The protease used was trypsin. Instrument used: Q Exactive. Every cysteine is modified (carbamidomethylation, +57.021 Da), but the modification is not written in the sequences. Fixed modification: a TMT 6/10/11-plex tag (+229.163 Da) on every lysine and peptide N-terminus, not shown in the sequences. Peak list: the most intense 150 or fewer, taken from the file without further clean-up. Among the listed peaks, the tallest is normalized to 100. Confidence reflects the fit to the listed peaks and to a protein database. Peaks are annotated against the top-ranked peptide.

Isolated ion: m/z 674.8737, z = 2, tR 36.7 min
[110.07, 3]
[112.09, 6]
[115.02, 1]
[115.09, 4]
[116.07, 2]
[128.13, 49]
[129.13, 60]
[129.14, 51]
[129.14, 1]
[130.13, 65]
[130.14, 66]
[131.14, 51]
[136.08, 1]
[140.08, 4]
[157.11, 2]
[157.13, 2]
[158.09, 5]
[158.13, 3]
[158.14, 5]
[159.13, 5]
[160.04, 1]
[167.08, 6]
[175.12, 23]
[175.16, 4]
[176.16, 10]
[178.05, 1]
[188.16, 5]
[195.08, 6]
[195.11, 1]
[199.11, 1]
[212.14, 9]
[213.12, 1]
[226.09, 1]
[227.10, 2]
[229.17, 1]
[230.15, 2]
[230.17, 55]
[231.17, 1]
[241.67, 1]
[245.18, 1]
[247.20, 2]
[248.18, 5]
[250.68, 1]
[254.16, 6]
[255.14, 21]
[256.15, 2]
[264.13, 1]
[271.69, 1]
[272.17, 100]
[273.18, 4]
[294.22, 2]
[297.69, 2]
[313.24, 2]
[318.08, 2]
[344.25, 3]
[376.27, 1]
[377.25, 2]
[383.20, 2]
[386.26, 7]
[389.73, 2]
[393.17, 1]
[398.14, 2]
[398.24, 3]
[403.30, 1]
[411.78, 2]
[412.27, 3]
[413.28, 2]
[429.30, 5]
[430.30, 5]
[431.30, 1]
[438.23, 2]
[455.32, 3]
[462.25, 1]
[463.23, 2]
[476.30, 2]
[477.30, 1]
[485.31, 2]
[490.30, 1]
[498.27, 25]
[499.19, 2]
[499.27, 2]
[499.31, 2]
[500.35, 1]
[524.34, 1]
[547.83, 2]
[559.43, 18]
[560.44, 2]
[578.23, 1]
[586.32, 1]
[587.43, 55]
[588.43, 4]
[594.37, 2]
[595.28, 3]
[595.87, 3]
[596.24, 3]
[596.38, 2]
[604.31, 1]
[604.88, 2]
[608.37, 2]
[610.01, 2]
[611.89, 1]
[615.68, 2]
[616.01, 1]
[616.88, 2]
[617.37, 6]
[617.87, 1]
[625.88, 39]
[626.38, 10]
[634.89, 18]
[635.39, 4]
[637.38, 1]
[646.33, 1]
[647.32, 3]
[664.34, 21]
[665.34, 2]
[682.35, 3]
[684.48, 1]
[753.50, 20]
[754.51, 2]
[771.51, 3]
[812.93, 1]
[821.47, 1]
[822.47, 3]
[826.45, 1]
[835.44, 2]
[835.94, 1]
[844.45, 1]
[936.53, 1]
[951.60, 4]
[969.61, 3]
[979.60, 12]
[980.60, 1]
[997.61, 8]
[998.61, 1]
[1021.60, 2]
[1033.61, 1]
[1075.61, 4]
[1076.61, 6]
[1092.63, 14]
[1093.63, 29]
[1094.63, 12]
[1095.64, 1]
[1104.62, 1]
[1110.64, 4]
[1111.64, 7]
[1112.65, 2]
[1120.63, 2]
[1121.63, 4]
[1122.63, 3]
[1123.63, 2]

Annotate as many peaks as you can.
* 112.09 = Imm-R-NH3
* 128.13 = reporter
* 129.13 = reporter
* 129.14 = reporter
* 129.14 = reporter
* 130.13 = reporter
* 130.14 = reporter
* 131.14 = reporter
* 157.11 = y1-H2O
* 158.09 = y1-NH3
* 175.12 = y1
* 199.11 = PE-CO internal
* 227.10 = PE internal
* 230.17 = cleaved tag
* 231.17 = cleaved tag 13C
* 254.16 = y2-H2O
* 255.14 = y2-NH3
* 256.15 = y2-NH3 13C
* 272.17 = y2
* 273.18 = y2 13C
* 383.20 = y3-H2O
* 490.30 = b5-H3PO4^2
* 498.27 = y4
* 499.27 = y4 13C
* 559.43 = a1
* 560.44 = a1 13C
* 587.43 = b1
* 588.43 = b1 13C
* 625.88 = parent-H3PO4^2
* 626.38 = parent-H3PO4^2 13C
* 664.34 = y6-H3PO4
* 665.34 = y6-H3PO4 13C
* 684.48 = b2
* 753.50 = b3-H3PO4
* 754.51 = b3-H3PO4 13C
* 979.60 = b5-H3PO4
* 980.60 = b5-H3PO4 13C

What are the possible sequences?
KPS[Phospho]PEPR (strong, 95%)

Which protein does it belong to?
Tight junction protein 2 (TJP2, Q9UDY2), residues 964 to 970.

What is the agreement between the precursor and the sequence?
Expected m/z 674.8731; deviation +0.8 ppm.

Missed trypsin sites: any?
Zero missed sites.